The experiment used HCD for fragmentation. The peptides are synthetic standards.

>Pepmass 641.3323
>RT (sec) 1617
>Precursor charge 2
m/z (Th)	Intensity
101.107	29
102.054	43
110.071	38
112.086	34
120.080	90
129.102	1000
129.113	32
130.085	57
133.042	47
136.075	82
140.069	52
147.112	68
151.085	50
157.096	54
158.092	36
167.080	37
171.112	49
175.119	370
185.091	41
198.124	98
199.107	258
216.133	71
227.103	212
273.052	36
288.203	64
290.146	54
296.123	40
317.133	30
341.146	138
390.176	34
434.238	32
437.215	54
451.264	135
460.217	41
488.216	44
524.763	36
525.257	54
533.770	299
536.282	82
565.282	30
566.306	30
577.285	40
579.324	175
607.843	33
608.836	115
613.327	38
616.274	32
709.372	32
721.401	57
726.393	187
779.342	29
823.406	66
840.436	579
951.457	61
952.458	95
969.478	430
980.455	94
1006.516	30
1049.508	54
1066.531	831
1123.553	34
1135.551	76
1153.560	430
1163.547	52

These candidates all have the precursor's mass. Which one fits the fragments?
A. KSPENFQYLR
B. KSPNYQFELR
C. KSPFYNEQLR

Candidate A: KSPENFQYLR. Ion matches (b and y): 12 for A, 8 for B and 8 for C.

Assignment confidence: 0.99
What each peak is:
mz,ion
101.11,a1
102.05,immonium E
112.09,immonium R-NH3
120.08,immonium F
129.11,immonium R
136.08,immonium Y
157.10,int. SP-CO
158.09,y1-NH3
167.08,int. SP-H2O
175.12,y1
185.09,int. SP
198.12,b2-H2O
199.11,b2-NH3
216.13,b2
227.10,int. PE
288.20,y2
341.15,int. PEN
390.18,int. NFQ
434.24,y3-NH3
451.26,y3
488.22,int. PENF
524.76,y8-H2O^2+
525.26,y8-NH3^2+
533.77,y8^2+
577.29,y9^2+
579.32,y4
616.27,int. PENFQ
709.37,y5-NH3
726.39,y5
823.41,y6-NH3
840.44,y6
952.46,y7-NH3
969.48,y7
1049.51,y8-NH3
1066.53,y8
1135.55,y9-H2O
1153.56,y9